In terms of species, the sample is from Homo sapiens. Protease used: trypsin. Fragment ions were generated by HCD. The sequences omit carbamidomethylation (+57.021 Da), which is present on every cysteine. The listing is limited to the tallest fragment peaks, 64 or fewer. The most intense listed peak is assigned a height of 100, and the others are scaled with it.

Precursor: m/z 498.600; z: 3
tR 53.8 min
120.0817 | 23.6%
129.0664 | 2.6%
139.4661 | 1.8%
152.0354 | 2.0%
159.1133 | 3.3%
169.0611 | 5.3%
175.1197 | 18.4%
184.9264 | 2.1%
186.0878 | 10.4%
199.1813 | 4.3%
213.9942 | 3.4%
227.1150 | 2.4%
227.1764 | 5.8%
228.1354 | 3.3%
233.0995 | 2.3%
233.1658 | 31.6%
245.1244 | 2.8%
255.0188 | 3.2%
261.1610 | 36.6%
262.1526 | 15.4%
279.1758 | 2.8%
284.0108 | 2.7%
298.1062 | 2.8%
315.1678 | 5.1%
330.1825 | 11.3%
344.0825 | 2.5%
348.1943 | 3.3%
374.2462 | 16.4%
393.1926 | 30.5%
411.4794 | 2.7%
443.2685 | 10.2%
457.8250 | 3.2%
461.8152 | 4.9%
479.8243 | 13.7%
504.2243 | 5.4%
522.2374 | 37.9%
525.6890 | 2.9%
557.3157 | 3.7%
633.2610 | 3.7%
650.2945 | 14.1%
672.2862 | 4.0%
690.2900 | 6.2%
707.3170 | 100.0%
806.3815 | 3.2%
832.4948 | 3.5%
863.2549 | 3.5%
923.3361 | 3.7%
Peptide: LFLLNSVGQEMSR
Match probability: 0.99
Modified residues: none | Chemical formula: C65H108N18O20S | Matched intensity: 77% | Protein: Synaptotagmin-16 (SYT16, Q17RD7) | Residues: 547-559 | Precursor neutral mass: 1492.778 Da | Order not fixed by the main ion series: L1-F2, L4-S6
Marked peaks: imm. F 120.0817; y1 175.1197; int GQ 186.0878; int LL-CO 199.1813; int LL 227.1764; int LN 228.1354; a2 233.1658; y2-NH3 245.1244; b2 261.1610; y2 262.1526; int LNS 315.1678; b3 374.2462; y3 393.1926; y4-H2O 504.2243; y4 522.2374; y5-NH3 633.2610; y5 650.2945; y6-NH3 690.2900; y6 707.3170; y7 806.3815